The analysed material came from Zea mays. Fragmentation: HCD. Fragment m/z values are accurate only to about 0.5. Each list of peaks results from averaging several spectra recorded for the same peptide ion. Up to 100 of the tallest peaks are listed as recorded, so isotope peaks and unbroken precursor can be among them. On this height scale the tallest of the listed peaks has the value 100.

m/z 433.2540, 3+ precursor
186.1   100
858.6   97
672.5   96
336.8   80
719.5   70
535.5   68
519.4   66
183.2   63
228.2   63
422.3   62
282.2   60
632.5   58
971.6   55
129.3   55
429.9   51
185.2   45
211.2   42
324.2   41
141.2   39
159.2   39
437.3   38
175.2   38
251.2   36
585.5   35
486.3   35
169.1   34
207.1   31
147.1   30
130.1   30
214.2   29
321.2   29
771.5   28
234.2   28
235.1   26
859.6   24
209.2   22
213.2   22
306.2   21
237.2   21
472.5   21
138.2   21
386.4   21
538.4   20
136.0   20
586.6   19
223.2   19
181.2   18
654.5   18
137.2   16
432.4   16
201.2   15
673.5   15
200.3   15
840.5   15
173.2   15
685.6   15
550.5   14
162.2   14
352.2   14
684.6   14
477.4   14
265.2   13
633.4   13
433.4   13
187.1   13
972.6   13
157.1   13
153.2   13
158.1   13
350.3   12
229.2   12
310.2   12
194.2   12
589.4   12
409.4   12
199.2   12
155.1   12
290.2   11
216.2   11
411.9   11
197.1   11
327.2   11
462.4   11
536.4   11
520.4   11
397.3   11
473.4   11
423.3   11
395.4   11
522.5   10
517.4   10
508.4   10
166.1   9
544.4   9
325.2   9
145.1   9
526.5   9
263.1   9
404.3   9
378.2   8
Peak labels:
147.1  y1 +K
234.2  y2 +S
321.2  y3 +S
422.3  y4 +T
535.5  y5 +L
672.5  y6 +H
336.8  y6 2+
771.5  y7 +V
386.4  y7 2+
858.6  y8 +S
429.9  y8 2+
971.6  y9 +L
486.3  y9 2+
228.2  b2 +LN
327.2  b3 +V
216.2  y2-H2O
404.3  y4-H2O
310.2  b3-NH3
200.3  a2
423.3  y4 M+1
536.4  y5 M+1
673.5  y6 M+1
859.6  y8 M+1
972.6  y9 M+1
Candidates, best first:
- LNVLSVHLTSSK	0.99
PTMs: none; Formula: C57H100N16O18; Matched intensity: 34%; Bonds covered: 10 of 11; Stretches of unproven order: L1-N2